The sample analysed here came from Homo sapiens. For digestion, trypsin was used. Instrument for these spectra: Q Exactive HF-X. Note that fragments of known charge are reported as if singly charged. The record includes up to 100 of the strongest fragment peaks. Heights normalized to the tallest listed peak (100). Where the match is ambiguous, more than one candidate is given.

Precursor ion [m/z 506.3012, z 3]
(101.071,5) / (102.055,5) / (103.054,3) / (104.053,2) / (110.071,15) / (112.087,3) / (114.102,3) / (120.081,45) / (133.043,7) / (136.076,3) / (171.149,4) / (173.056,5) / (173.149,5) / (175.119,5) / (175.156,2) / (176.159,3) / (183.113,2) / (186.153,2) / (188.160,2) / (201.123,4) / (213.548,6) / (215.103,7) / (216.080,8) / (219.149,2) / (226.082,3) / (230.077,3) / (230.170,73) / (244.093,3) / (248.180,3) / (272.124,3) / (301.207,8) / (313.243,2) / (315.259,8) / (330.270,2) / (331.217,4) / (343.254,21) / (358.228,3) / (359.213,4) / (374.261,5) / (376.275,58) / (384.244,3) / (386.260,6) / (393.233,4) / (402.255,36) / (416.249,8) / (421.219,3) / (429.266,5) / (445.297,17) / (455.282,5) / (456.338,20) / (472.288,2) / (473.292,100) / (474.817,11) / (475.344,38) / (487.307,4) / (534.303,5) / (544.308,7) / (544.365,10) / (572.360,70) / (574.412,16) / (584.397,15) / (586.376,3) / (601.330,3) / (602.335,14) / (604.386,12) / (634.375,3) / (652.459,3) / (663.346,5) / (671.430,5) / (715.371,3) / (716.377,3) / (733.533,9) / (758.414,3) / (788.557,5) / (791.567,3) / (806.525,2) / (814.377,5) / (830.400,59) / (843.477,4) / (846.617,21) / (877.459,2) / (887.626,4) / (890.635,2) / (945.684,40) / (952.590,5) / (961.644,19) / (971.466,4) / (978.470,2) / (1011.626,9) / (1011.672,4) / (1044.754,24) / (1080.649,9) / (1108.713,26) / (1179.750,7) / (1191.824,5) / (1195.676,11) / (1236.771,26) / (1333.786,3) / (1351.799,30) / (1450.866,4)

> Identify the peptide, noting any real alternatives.
#1 (+229.16)-WQGNDIVVK(+229.16) [0.99]

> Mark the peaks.
230.170 → cleaved tag
830.400 → b5
376.275 → y1
475.344 → y2
574.412 → y3
416.249 → b1
544.308 → b2
101.071 → Imm-Q
601.330 → b3
715.371 → b4

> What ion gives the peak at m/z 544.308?
Ion b2 is the peak at m/z 544.308: the first 2 residues (WQ), charge 1+.

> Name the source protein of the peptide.
Scaffold protein ILK (ILK, Q13418), residues 212 to 220.

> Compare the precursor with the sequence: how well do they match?
Calculated m/z: 506.3011; error: +0.2 ppm.